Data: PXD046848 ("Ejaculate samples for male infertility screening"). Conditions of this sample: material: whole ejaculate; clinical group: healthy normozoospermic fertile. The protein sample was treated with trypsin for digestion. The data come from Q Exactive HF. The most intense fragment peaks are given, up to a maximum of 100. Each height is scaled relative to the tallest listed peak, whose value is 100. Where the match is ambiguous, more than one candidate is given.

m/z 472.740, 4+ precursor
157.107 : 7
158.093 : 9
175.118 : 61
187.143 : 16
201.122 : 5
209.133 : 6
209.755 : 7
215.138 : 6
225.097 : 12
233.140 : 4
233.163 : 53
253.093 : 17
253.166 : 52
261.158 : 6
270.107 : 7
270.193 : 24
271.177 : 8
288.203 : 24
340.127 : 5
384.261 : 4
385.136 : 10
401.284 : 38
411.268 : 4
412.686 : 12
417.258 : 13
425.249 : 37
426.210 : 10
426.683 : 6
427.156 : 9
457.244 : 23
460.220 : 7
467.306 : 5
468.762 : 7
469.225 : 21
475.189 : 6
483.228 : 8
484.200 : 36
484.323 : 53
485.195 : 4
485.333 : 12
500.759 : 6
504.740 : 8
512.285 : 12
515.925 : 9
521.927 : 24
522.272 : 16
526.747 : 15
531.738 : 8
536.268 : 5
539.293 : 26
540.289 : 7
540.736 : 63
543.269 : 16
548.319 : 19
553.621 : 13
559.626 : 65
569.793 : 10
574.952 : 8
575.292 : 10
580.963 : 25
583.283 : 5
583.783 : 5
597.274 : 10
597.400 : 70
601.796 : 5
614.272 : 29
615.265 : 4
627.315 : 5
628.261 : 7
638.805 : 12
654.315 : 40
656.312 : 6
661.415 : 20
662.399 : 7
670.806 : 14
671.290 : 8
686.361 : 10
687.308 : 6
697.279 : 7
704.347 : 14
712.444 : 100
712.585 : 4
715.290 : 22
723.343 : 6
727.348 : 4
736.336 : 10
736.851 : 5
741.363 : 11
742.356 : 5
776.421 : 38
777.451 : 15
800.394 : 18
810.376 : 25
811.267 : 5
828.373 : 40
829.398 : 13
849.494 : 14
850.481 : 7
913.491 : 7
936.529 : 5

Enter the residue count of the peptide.
Its length is 16 residues.

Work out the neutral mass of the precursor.
Applying (m/z − 1.00728) × 4 yields 1886.931 Da.

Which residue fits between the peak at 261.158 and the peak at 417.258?
The peaks are 156.100 apart, matching arginine (R) with residue mass 156.101.

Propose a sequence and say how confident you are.
FLRPGDDSSHDLM(+15.99)LLR - near certain

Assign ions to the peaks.
157.11 is y1-18, 158.09 is y1-17, 175.12 is y1, 209.13 is b3^2, 233.16 is a2, 261.16 is b2, 270.11 is int. PGD, 270.19 is y2-18, 271.18 is y2-17, 288.20 is y2, 384.26 is y3-17, 385.14 is int. PGDD, 401.28 is y3, 417.26 is b3, 425.25 is y7-64^2, 426.21 is int. RPGD, 427.16 is int. DSSH, 457.24 is y7^2, 468.76 is y8-64^2, 484.32 is y4-64, 500.76 is y8^2, 543.27 is y14^3, 548.32 is y4, 569.79 is y10-64^2, 580.96 is y15^3, 601.80 is y10^2, 614.27 is b11^2, 661.42 is y5, 670.81 is b12^2, 686.36 is b6, 704.35 is y13-64^2, 727.35 is y13-18^2, 736.34 is y13^2, 776.42 is y6, 849.49 is y7-64, 913.49 is y7